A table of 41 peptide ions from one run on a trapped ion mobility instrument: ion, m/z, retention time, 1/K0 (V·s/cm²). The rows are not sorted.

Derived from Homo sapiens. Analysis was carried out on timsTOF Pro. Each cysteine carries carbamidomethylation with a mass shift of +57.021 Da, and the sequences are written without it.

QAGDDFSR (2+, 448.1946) RT 16.0 min; 1/K0 = 0.796
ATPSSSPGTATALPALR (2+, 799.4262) RT 49.2 min; 1/K0 = 1.042
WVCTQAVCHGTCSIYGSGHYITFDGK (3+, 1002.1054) RT 58.7 min; 1/K0 = 1.163
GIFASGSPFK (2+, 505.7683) RT 53.8 min; 1/K0 = 0.830
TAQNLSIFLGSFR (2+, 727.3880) RT 81.6 min; 1/K0 = 0.992
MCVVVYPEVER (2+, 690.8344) RT 55.9 min; 1/K0 = 0.962
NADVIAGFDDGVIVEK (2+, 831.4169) RT 69.9 min; 1/K0 = 1.062
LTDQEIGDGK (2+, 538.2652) RT 23.4 min; 1/K0 = 0.852
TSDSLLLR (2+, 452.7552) RT 40.0 min; 1/K0 = 0.800
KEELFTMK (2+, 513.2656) RT 33.4 min; 1/K0 = 0.843
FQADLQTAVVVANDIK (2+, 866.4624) RT 74.9 min; 1/K0 = 1.104
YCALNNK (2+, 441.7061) RT 14.1 min; 1/K0 = 0.789
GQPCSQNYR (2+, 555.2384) RT 11.1 min; 1/K0 = 0.847
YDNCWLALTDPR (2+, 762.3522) RT 70.0 min; 1/K0 = 1.025
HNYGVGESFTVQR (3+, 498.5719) RT 37.3 min; 1/K0 = 0.822
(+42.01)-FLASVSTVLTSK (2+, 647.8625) RT 101.1 min; 1/K0 = 0.923
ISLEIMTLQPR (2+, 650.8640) RT 74.0 min; 1/K0 = 0.950
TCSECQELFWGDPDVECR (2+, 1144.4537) RT 67.1 min; 1/K0 = 1.186
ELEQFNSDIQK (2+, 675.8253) RT 41.0 min; 1/K0 = 0.985
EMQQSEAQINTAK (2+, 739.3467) RT 25.0 min; 1/K0 = 0.990
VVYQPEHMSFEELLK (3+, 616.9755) RT 70.3 min; 1/K0 = 0.895
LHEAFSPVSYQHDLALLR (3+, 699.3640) RT 65.0 min; 1/K0 = 0.902
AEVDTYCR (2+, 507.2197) RT 20.7 min; 1/K0 = 0.833
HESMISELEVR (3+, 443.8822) RT 45.9 min; 1/K0 = 0.767
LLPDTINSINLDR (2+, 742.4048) RT 67.0 min; 1/K0 = 1.020
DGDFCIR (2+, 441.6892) RT 36.6 min; 1/K0 = 0.795
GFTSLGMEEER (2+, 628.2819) RT 45.4 min; 1/K0 = 0.939
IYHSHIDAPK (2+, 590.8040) RT 17.8 min; 1/K0 = 0.945
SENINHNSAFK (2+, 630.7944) RT 17.2 min; 1/K0 = 0.910
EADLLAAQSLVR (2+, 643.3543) RT 62.9 min; 1/K0 = 0.943
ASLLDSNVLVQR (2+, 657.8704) RT 61.3 min; 1/K0 = 0.974
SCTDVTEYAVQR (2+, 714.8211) RT 37.8 min; 1/K0 = 0.990
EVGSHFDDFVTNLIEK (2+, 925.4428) RT 79.4 min; 1/K0 = 1.127
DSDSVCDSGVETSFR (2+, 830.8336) RT 44.5 min; 1/K0 = 1.045
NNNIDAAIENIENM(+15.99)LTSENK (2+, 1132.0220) RT 90.0 min; 1/K0 = 1.207
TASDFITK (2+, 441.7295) RT 29.4 min; 1/K0 = 0.781
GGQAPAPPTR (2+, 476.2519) RT 18.3 min; 1/K0 = 0.795
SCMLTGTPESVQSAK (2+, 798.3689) RT 39.6 min; 1/K0 = 1.027
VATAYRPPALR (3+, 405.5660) RT 34.2 min; 1/K0 = 0.770
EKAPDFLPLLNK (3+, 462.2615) RT 67.0 min; 1/K0 = 0.775
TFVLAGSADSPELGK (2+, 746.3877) RT 56.9 min; 1/K0 = 1.022